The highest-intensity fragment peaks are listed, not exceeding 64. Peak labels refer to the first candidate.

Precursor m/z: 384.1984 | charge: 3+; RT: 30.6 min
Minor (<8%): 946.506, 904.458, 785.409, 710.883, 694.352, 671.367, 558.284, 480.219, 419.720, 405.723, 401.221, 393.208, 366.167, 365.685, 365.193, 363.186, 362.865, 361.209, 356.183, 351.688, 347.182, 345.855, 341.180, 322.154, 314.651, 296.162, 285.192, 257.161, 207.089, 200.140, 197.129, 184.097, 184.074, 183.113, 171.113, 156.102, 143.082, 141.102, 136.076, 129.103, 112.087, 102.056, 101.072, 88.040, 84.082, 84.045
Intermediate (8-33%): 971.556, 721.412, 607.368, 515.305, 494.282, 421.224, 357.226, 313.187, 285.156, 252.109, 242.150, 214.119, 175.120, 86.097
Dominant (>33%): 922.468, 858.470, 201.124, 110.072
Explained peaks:
mz,ion
858.470,y7-64
201.124,a2
110.072,imm(H)
922.468,y7
86.097,imm(L/I)
494.282,y4-64
357.226,y3-64
721.412,y6-64
252.109,HN internal
607.368,y5-64
421.224,y3
971.556,y8-64
175.120,y1
88.040,a1
362.865,p-64^3
480.219,b4
558.284,y4
393.208,y6^2
365.193,IHN internal
785.409,y6
361.209,y6-64^2
671.367,y5
365.685,b6^2
322.154,y2
345.855,y8^3
112.087,imm(R-17)
Match: DIHNIHVM(ox)R
Posterior probability: 99%
Modified residues: oxidation on M8; Elemental formula: C48H79N17O14S; Theoretical neutral mass: 1149.5713 Da; Precursor error: +1.8 ppm; Explained intensity: 71%; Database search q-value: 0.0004; Stretches of unproven order: none

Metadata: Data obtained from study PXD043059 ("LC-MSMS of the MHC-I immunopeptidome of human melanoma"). The origin of the sample is Homo sapiens. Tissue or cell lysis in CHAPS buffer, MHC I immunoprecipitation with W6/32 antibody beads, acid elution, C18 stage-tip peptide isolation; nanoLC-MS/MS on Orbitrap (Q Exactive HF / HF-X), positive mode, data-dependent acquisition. The sample: extract: MHC class I immunoprecipitated peptides. There was no protease digestion in this experiment.